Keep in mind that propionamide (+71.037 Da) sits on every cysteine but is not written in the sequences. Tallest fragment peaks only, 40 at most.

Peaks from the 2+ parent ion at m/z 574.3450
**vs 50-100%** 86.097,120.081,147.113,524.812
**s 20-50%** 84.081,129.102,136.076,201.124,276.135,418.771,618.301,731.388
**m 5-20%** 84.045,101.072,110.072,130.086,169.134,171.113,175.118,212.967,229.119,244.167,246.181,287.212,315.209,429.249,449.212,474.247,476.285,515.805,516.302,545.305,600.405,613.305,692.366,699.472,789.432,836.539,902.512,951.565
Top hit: VPDHVLQLVK
Estimated confidence: confident
Modifications: none
Formula: C53H90N14O14
Calculated mass: 1146.6761 Da
Precursor mass error: -0.6 ppm
Backbone bonds with an ion: 8 of 9
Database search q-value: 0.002
From protein: Dipeptidase 1 (DPEP1, Q3SZM7)
Location: 248-257
Annotation:
- immonium Q-NH3, 84.045
- immonium K-NH3, 84.081
- immonium L/I, 86.097
- immonium Q, 101.072
- immonium H, 110.072
- y1-H2O+, 129.102
- y1-NH3+, 130.086
- y1+, 147.113
- a2+, 169.134
- y2+, 246.181
- y7++, 418.771
- b4+, 449.212
- y8++, 476.285
- y9-H2O++, 515.805
- y9-NH3++, 516.302
- y9++, 524.812
- y5+, 600.405
- y6+, 699.472
- b7+, 789.432
- y7+, 836.539
- b8+, 902.512
- y8+, 951.565

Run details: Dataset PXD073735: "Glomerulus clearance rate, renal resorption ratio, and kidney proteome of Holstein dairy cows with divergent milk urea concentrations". Species: Bos taurus. Sample conditions: strain: German Holstein; material: kidney cortex and medulla; medium: total mixed ration, 15% crude protein. Proteolysis was carried out with trypsin. Acquisition instrument: Q Exactive HF.